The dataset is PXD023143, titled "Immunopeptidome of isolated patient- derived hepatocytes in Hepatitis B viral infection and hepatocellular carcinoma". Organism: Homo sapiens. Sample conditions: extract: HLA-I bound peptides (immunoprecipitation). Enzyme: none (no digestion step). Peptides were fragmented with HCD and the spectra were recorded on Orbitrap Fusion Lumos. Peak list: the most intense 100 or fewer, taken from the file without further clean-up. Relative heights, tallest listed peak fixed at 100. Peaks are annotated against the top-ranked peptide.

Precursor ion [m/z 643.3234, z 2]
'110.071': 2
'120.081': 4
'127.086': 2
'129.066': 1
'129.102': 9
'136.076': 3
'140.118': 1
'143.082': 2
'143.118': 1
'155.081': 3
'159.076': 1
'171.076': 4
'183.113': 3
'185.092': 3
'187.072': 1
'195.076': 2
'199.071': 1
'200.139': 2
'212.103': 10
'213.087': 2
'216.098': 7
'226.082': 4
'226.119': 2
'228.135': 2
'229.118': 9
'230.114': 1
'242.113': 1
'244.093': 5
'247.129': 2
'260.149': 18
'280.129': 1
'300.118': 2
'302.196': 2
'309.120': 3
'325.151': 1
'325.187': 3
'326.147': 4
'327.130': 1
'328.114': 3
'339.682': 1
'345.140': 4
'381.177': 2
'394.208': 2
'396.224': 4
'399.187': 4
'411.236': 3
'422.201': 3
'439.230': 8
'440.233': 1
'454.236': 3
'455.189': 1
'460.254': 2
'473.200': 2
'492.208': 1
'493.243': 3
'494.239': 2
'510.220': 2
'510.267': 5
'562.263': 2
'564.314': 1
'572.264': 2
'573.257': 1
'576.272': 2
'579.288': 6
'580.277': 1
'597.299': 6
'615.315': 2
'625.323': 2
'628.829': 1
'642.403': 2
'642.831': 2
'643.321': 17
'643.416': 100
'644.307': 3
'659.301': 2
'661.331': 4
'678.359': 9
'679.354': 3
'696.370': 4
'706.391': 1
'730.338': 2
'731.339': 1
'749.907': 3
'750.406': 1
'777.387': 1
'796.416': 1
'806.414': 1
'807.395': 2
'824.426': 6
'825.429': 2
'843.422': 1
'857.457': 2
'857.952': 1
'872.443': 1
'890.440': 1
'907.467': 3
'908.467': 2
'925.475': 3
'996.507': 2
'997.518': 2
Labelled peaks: 195.076 -> b2-17; 212.103 -> b2; 229.118 -> y2-18; 247.129 -> y2; 309.120 -> b3-17; 325.187 -> PNI internal; 326.147 -> b3; 327.130 -> TNE-18 internal; 345.140 -> TNE internal; 396.224 -> PNIA internal; 411.236 -> a4; 422.201 -> b4-17; 439.230 -> b4; 440.233 -> b4 iso1; 473.200 -> QTNE internal; 493.243 -> b5-17; 510.267 -> b5; 572.264 -> y5-18; 573.257 -> y5-17; 579.288 -> b6-18; 580.277 -> b6-17; 597.299 -> b6; 643.321 -> p^2; 678.359 -> b7-18; 696.370 -> b7; 806.414 -> b8-18; 807.395 -> b8-17; 824.426 -> b8; 825.429 -> b8 iso1; 907.467 -> b9-18; 908.467 -> b9-18 iso1; 925.475 -> b9
Peptide call: NPNIASVQTNEV
Assignment confidence: secure
Mods: none; Molecular formula: C53H88N16O21; Monoisotopic mass: 1284.6310 Da; Share of listed intensity explained: 33%; Cleavages seen: 9 of 11; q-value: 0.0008; Source protein: Carbamoyl-phosphate synthase [ammonia], mitochondrial (CPS1, P31327); Protein's organism: Homo sapiens; Neutral mass: 1284.632 Da; Order not fixed by the main ion series: N1-P2, E11-V12